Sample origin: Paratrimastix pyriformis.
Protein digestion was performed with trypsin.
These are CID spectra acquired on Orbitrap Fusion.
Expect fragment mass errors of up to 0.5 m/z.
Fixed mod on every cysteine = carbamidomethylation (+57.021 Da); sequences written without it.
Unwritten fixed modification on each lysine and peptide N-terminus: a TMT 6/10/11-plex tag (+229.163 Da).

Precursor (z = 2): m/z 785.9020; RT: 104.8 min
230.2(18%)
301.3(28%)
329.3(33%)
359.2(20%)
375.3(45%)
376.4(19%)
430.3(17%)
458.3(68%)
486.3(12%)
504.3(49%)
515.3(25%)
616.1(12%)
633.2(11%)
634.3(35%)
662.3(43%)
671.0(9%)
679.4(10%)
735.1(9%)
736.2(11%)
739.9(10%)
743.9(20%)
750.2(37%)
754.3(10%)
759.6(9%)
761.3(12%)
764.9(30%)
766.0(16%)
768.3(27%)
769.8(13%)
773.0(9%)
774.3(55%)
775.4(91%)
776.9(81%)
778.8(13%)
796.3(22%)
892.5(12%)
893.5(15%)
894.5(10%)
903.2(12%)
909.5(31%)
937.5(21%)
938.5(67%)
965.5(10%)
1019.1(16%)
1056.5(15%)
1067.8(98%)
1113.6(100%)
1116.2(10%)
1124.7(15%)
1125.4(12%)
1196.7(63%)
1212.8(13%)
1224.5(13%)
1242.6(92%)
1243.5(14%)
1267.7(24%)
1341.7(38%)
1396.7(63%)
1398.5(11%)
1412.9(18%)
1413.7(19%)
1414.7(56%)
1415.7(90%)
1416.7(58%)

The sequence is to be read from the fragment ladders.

Precursor m/z 785.9020 at 2+ works out to 1569.789 Da neutral mass.

For the y series, read from the C-terminus and start from water plus a proton (19.018):
y ion 375.3: +356.3 = residues not identified by this step
y ion 504.3: +129.0 = E
y ion 633.2: +128.9 = E
y ion 796.3: +163.1 = Y
y ion 909.5: +113.2 = L/I
y ion 1056.5: +147.0 = F
y ion 1113.6: +57.1 = G
y ion 1242.6: +129.0 = E
Delta mass, final y ion to intact peptide (MH+): 328.2 = V with the terminal +229.16

Here is the b series, read from the N-terminus and starting from a proton (1.007):
b1 329.3: +328.3 = V with the terminal +229.16
b2 458.3: +129.0 = E
b3 515.3: +57.0 = G
b4 662.3: +147.0 = F
b5 775.4: +113.1 = L/I
b6 938.5: +163.1 = Y
b8 1196.7: +258.2 = tentatively E + E
b9 1267.7: +71.0 = A
b10 1396.7: +129.0 = E
Going from the last b ion to the whole peptide (MH+ minus water): 156.1 = R

VEGFLYEEAER is the matched peptide, and its calculated mass is 1569.788 Da. Note that the steps do not separate L from I.

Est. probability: 0.99
Fragment matches: 301.3 = a1+; 329.3 = b1+; 375.3 = y3+; 430.3 = a2+; 458.3 = b2+; 486.3 = y4-H2O+; 504.3 = y4+; 515.3 = b3+; 633.2 = y5+; 662.3 = b4+; 775.4 = b5+; 776.9 = p-H2O++; 796.3 = y6+; 892.5 = y7-NH3+; 909.5 = y7+; 938.5 = b6+; 1056.5 = y8+; 1113.6 = y9+; 1196.7 = b8+; 1242.6 = y10+; 1243.5 = y10+ M+1; 1267.7 = b9+; 1396.7 = b10+